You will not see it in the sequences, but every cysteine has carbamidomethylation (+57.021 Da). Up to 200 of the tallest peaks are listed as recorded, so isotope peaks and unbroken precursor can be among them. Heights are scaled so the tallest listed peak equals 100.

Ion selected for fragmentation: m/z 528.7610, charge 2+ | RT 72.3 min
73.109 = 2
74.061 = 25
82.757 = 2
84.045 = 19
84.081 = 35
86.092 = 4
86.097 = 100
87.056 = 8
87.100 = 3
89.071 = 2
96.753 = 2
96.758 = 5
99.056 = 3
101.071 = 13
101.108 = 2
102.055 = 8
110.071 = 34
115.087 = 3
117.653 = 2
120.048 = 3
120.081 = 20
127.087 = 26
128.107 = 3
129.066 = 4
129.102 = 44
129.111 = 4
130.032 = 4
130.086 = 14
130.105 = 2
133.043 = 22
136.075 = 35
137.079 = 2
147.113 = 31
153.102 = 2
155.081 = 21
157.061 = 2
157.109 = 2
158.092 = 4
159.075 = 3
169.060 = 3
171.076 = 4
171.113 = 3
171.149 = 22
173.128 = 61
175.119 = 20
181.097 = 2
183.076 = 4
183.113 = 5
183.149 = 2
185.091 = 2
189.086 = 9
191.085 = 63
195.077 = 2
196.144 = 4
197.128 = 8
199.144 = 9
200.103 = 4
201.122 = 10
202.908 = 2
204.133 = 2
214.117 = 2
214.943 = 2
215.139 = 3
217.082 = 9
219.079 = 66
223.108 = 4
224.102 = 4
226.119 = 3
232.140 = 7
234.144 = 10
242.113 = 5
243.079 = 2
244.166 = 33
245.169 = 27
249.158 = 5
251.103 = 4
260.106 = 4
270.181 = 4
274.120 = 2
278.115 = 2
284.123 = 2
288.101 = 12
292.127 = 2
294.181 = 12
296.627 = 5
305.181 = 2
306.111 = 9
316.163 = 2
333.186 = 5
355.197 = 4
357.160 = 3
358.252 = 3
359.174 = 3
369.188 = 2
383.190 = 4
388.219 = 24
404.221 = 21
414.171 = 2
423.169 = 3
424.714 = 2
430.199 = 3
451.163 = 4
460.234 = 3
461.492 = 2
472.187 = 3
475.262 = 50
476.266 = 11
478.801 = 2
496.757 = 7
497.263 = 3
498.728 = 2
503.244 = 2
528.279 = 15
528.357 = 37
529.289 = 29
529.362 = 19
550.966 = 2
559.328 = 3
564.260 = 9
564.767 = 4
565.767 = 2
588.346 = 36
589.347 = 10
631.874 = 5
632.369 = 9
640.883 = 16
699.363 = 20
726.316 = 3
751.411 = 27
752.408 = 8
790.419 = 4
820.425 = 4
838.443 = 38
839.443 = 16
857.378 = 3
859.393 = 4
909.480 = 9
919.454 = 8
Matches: {"M(ox)ASYLAATGR": "99%"}
Calculated monoisotopic mass: 1055.5070 Da | Mass error: +0.4 ppm | Bonds covered: 9 of 9 | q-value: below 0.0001 | Protein: Aconitate hydratase, mitochondrial (TRIADDRAFT_35443, B3RMW1) | Residues: 270-279
Explained peaks: immonium T (74.061), immonium L/I (86.097), immonium L/I+i (87.100), a1 (120.048), immonium Y (136.075), immonium Y+i (137.079), b2-CH4SO (155.081), y1-H2O (157.109), y1-NH3 (158.092), int. AS (159.075), y1 (175.119), a2 (191.085), b2 (219.079), int. SY-CO (223.108), y2 (232.140), b3-CH4SO (242.113), int. SY (251.103), a3 (278.115), b3-H2O (288.101), b3 (306.111), y3-NH3 (316.163), y3 (333.186), y4 (404.221), b4-H2O (451.163), y5 (475.262), y5+i (476.266), y6 (588.346), y6+i (589.347), y7 (751.411), y7+i (752.408), y8-H2O (820.425), y8 (838.443), y8+i (839.443), y9 (909.480)

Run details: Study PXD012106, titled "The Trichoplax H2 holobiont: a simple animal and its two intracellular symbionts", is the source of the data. Source organism: Trichoplax sp. H2. Sample details: material: whole animals. The digesting enzyme was trypsin. The spectra come from Q Exactive, and fragmentation was by HCD.